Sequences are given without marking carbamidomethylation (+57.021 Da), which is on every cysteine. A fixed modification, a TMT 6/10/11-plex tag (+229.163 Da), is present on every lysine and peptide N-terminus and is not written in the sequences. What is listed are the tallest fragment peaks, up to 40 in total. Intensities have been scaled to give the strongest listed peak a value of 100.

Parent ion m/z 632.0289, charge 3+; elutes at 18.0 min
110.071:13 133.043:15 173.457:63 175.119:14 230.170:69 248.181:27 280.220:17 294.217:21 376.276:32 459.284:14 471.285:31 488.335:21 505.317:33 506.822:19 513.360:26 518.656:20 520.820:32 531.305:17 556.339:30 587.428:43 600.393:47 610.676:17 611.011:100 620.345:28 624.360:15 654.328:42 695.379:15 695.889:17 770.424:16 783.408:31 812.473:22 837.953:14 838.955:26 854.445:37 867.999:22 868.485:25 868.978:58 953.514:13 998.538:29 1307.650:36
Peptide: KPPCVAYDEK
Assignment confidence: near certain
PTMs: only the fixed ones | Monoisotopic mass: 1893.0639 Da | Bond coverage: 7 of 9 | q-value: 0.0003 | Source protein: Dynein axonemal heavy chain 10 (DNAH10, Q8IVF4) | Position in protein: 1015-1024 | Neutral mass: 1893.065 Da
Fragment assignments: imm. C(cam) = 133.043, intact tag = 230.170, b1(2+) = 294.217, y1 = 376.276, b4(2+) = 471.285, y2 = 505.317, b5(2+) = 520.820, b6(2+) = 556.339, b1 = 587.428, y3 = 620.345, y9(2+) = 654.328, b8(2+) = 695.379, y4 = 783.408, y5 = 854.445, y6 = 953.514, y9 = 1307.650

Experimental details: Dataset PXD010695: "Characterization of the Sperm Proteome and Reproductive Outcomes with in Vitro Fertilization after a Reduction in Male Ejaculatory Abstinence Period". Sampled organism(s): Homo sapiens. Sample details: material: sperm from semen; clinical group: normal. Proteolysis: trypsin. Fragmentation by HCD; spectra measured on Orbitrap Fusion.